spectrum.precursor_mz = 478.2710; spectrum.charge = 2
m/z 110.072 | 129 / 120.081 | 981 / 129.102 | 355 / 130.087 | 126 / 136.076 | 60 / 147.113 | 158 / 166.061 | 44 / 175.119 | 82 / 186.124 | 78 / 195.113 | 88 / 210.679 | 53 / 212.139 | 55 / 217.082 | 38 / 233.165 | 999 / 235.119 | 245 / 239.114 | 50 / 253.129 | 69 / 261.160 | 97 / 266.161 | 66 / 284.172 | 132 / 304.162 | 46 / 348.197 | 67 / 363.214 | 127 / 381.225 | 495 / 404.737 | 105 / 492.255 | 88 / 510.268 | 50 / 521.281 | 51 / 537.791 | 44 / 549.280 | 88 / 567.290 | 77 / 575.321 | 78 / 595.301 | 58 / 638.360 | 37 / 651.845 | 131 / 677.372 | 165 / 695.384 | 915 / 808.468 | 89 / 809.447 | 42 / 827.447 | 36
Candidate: FIGKEPHK
Match confidence: very high
Modifications: none; Molecular formula: C45H70N12O11; Error: -1.3 ppm; Intensity explained: 83%; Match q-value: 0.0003; Protein match: Chaperone protein DnaK (dnaK, Q182E8); Residues: 328-335; Protein's organism: Clostridioides difficile; Observed mass: 954.527 Da; Stretches of unproven order: none
Peak labels: 110.072 H immonium | 120.081 F immonium | 129.102 y1-18 | 130.087 y1-17 | 147.113 y1 | 186.124 internal GK | 233.165 a2 | 235.119 internal PH | 261.160 b2 | 266.161 y2-18 | 284.172 y2 | 348.197 y6(2+) | 363.214 y3-18 | 381.225 y3 | 404.737 y7(2+) | 492.255 y4-18 | 510.268 y4 | 575.321 b5 | 638.360 y5 | 677.372 y6-18 | 695.384 y6 | 808.468 y7

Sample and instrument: The sample originates from Clostridioides difficile 630. Sample conditions: strain: 630; material: spores; extract: total spore proteins, urea 8 M. Cleavage enzyme: trypsin. Setup: Q Exactive HF, HCD.